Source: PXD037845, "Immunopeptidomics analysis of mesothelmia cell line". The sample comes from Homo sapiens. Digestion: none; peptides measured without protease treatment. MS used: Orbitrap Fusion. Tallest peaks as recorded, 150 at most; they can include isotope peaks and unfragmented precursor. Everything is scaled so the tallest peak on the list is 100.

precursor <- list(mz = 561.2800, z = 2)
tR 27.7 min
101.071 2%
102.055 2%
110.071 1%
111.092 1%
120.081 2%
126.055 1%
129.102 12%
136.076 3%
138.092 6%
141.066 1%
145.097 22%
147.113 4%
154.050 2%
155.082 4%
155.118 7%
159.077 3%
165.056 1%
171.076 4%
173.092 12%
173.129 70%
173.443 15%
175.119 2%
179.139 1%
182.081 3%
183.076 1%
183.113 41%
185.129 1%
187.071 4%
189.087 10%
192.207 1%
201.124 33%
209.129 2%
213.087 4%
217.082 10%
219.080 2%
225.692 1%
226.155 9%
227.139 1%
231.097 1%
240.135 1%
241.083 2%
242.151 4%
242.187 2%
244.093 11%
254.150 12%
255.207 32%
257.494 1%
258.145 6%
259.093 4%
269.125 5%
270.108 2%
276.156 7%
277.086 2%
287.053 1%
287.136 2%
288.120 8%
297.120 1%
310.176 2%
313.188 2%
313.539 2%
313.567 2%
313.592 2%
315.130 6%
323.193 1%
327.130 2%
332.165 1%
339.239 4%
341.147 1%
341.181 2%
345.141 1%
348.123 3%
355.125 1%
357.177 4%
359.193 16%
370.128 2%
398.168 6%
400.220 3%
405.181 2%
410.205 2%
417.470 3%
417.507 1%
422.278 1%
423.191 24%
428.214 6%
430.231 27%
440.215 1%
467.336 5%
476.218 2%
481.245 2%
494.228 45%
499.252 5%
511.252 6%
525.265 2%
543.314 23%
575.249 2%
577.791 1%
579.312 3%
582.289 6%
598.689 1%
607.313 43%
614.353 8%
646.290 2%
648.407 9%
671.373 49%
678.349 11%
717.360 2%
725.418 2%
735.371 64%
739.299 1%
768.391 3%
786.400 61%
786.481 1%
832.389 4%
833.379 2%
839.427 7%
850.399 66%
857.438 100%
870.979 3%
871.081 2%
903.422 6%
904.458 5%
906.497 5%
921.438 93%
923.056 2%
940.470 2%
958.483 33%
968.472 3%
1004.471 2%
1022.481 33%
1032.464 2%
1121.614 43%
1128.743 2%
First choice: VTADGALAM(ox)EK
Match confidence: near certain
Mods: oxidation on M9 | Chemical formula: C46H80N12O18S | Theoretical neutral mass: 1120.5434 Da | Share of listed intensity explained: 76% | Cleavages seen: 10 of 10 | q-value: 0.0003 | Species: Homo sapiens | Neutral mass: 1120.545 Da | Order not shown by the fragments: none
Peaks accounted for: imm(E) (102.055) | y1-H2O (129.102) | internal TA-CO (145.097) | y1 (147.113) | internal TA-H2O (155.082) | internal AD-CO (159.077) | internal TA (173.092) | a2 (173.129) | b2-H2O (183.113) | internal AL (185.129) | internal AD (187.071) | b2 (201.124) | internal AM(ox) (219.080) | internal GAL (242.151) | internal ADG (244.093) | b3-H2O (254.150) | y2-H2O (258.145) | internal TAD-H2O (270.108) | y2 (276.156) | internal M(ox)E (277.086) | internal TAD (288.120) | internal GALA (313.188) | internal ADGA (315.130) | internal LAM(ox) (332.165) | internal TADG (345.141) | internal AM(ox)E (348.123) | internal DGAL (357.177) | y3-CH4SO (359.193) | y3-H2O (405.181) | y3 (423.191) | y4-CH4SO (430.231) | y4-H2O (476.218) | y4 (494.228) | y5-CH4SO (543.314) | y5 (607.313) | y6-CH4SO (614.353) | y7-CH4SO (671.373) | y6 (678.349) | y7-H2O (717.360) | y7 (735.371) | y8-CH4SO (786.400) | y8-H2O (832.389) | y8-NH3 (833.379) | y8 (850.399) | y9-CH4SO (857.438) | y9-H2O (903.422) | y9 (921.438) | y10-CH4SO (958.483) | y10-H2O (1004.471) | y10 (1022.481)